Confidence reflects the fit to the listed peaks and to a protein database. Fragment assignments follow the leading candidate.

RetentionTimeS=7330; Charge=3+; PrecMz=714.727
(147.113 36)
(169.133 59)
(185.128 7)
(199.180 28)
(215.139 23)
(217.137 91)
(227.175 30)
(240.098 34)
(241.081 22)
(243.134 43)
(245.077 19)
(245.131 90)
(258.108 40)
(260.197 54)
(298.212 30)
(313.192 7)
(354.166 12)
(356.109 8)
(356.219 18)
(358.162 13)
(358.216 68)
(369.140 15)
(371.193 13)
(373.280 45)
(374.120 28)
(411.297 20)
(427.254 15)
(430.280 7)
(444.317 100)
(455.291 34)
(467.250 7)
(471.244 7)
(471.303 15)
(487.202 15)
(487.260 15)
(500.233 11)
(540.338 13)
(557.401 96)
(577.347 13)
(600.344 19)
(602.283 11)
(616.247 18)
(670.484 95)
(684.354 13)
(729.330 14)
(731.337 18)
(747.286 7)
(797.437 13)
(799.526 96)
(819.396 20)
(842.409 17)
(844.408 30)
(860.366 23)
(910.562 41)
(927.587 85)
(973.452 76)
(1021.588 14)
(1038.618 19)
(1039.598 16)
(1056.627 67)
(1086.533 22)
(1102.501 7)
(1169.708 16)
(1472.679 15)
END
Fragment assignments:
mz,ion
147.11,y1 +K
260.20,y2 +I
373.28,y3 +L
444.32,y4 +A
557.40,y5 +I
670.48,y6 +I
799.53,y7 +E
927.59,y8 +Q
1056.63,y9 +E
1169.71,y10 +L
245.13,b2 +IM
358.22,b3 +L
471.30,b4 +L
600.34,b5 +E
844.41,b7 +DE
973.45,b8 +E
1086.53,b9 +L
1472.68,b12 +EQE
910.56,y8-NH3
455.29,y8-H2O++
1038.62,y9-H2O
1039.60,y9-NH3
217.14,a2
185.13,internal-IA
199.18,internal-LL-CO
215.14,internal-LE-CO
227.18,internal-LL
240.10,internal-EQ-H2O
243.13,internal-LE
245.08,internal-ED
258.11,internal-EQ
298.21,internal-IIA
356.11,internal-EDE-H2O
356.22,internal-LLE
358.16,internal-LED
371.19,internal-LEQ
374.12,internal-EDE
411.30,internal-IIAL
427.25,internal-EIIA
471.24,internal-LLED
487.20,internal-LEDE
487.26,internal-MLLE
500.23,internal-ELEQ
Sequence: IMLLEDEELEQEIIALIK 99%
Elemental formula: C96H164N20O32S; Matched intensity: 83%; Bonds covered: 15 of 17; Protein: Phosphoenolpyruvate-protein phosphotransferase (ptsI, P08839); Organism: Escherichia coli; Specificity: one end was not made by the enzyme; Stretches of unproven order: I1-M2, D6-E7

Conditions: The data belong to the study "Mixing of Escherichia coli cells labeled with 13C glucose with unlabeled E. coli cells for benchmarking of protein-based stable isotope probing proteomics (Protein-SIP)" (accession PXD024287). This one is from Escherichia coli. Benchmark for protein-based stable isotope probing (Protein-SIP) algorithms. Escherichia coli was grown to near-complete labeling on M9 glucose in which 1% or 10% of the glucose was single-carbon (13C2) or fully labeled (13C1-6) 13C glucose, in triplicate cultures. Labeled cells were then mixed with unlabeled cells at fixed ratios (50% to 99% unlabeled) to test quantification of partial labeling. Conditions of this sample: strain: K-12; material: cell pellet; medium: M9 minimal medium with glucose. The digestion used trypsin. The instrument was Q Exactive Plus, and the fragmentation method was HCD.